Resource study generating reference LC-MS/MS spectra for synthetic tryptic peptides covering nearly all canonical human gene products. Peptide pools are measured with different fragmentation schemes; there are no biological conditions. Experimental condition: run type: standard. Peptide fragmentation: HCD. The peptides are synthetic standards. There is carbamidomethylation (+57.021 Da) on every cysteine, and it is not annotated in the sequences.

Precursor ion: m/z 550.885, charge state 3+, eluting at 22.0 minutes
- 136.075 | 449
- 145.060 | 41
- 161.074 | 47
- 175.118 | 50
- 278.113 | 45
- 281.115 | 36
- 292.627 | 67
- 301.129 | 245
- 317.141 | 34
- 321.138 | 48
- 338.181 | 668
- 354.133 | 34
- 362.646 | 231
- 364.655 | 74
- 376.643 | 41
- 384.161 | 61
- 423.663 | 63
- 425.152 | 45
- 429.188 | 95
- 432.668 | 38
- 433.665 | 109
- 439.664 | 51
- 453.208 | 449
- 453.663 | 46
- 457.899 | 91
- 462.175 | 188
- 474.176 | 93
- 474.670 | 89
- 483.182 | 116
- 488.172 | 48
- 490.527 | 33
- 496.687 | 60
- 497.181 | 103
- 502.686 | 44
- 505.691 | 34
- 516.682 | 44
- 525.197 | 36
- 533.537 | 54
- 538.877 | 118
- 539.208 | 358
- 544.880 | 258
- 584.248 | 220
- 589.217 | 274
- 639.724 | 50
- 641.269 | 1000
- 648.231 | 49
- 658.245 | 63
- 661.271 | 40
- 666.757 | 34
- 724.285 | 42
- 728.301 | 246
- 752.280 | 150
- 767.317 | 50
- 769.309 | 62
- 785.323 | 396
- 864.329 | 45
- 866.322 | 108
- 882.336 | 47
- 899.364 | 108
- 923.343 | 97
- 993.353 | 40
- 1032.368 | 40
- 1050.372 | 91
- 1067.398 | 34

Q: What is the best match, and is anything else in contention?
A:
- YHQCYNGSGMDYR	high, 99%

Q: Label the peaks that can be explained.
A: y_1 175.118 | y_2 338.181 | y_3 453.208 | y_4 584.248 | y_4^2 292.627 | y_5 641.269 | y_5^2 321.138 | y_6 728.301 | y_6^2 364.655 | y_7 785.323 | y_8 899.364 | b_2 301.129 | b_3 429.188 | b_4 589.217 | b_5 752.280 | b_5^2 376.643 | b_6 866.322 | b_6^2 433.665 | b_7 923.343 | b_7^2 462.175 | b_8^2 505.691 | b_9 1067.398 | y_7-18 767.317 | y_7-18^2 384.161 | y_8-17 882.336 | y_11-18^2 666.757 | b_6-17^2 425.152 | b_7-17^2 453.663 | b_8-17 993.353 | b_8-18^2 496.687 | b_8-17^2 497.181 | b_9-17 1050.372 | b_9-18^2 525.197 | b_11-18^2 648.231 | a_5 724.285 | precursor-18^3 544.880 | int. GS 145.060 | int. YN 278.113 | imm Y 136.075

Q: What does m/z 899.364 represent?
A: The peak at m/z 899.364 is the ion y_8, which here means the last 8 residues (NGSGMDYR), charge 1+.

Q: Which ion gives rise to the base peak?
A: Assignment for m/z 641.269: y_5, i.e. the last 5 residues (GMDYR), charge 1+.

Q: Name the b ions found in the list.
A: b2, b3, b4, b5, b6, b7, b8 and b9.